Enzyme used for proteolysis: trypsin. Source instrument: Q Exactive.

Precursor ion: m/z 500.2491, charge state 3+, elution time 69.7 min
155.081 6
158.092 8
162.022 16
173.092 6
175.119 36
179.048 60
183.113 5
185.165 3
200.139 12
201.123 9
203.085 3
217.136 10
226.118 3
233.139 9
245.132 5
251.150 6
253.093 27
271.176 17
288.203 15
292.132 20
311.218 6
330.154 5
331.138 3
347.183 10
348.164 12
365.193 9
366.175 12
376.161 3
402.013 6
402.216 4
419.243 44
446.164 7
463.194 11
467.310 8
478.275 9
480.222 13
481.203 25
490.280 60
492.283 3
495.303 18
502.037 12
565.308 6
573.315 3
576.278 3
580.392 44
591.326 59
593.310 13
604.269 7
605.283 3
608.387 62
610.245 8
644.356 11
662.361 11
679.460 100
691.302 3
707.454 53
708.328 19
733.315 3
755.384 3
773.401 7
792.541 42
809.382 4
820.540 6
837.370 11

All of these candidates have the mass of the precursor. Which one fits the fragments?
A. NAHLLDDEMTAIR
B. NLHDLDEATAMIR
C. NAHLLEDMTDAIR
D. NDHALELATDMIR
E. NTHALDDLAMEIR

Option: B; peptide: NLHDLDEATAMIR.

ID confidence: very high
Annotation: 158.092 is y1-NH3, 175.119 is y1, 200.139 is a2, 271.176 is y2-NH3, 288.203 is y2, 347.183 is b3-H2O, 348.164 is b3-NH3, 365.193 is b3, 366.175 is internal LHD, 402.216 is y3-NH3, 419.243 is y3, 463.194 is b4-NH3, 480.222 is b4, 481.203 is internal HDLD, 490.280 is y4, 565.308 is a5, 573.315 is y5-H2O, 576.278 is b5-NH3, 591.326 is y5, 593.310 is b5, 644.356 is y6-H2O, 662.361 is y6, 691.302 is b6-NH3, 708.328 is b6, 773.401 is y7-H2O, 809.382 is a7, 837.370 is b7